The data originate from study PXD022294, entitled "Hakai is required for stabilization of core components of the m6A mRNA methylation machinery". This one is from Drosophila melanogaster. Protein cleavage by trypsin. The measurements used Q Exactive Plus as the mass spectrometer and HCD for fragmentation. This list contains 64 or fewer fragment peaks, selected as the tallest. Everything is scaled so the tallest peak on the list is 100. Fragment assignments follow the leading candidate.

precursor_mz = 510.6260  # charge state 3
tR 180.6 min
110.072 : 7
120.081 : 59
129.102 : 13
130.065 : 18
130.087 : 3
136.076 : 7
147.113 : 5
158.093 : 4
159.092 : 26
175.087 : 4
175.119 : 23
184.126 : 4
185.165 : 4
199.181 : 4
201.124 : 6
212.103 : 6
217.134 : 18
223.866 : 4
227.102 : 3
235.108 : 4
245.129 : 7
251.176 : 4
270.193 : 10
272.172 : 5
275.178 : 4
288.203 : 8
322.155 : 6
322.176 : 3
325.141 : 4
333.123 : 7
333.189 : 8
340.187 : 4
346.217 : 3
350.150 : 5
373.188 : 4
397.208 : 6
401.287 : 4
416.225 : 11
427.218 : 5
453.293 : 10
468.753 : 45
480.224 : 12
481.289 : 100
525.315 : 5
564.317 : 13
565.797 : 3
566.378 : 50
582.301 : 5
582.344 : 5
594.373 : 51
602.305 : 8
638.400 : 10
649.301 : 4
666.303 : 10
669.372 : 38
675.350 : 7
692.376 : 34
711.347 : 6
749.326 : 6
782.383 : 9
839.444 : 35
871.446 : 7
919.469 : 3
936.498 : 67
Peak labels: {"175.119": "y1", "288.203": "y2", "401.287": "y3", "564.317": "y4", "692.376": "y5", "839.444": "y6", "936.498": "y7", "468.753": "y7(2+)", "270.193": "b2", "184.126": "b3(2+)", "481.289": "b4", "594.373": "b5", "346.217": "b6(2+)", "158.093": "y1-17", "675.350": "y5-17", "919.469": "y7-17", "669.372": "b11-18(2+)", "453.293": "a4", "566.378": "a5", "212.103": "internal PN", "217.134": "internal PF-28", "245.129": "internal PF", "373.188": "internal PFQ", "649.301": "internal PFQM(+31.99)L", "120.081": "immonium F"}
Peptide matches:
1) RIPNIPFQM(+31.99)LLR | probable
Chemical formula: C69H116N20O17S; Error: +0.9 ppm; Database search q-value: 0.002; Stretches of unproven order: R1-I2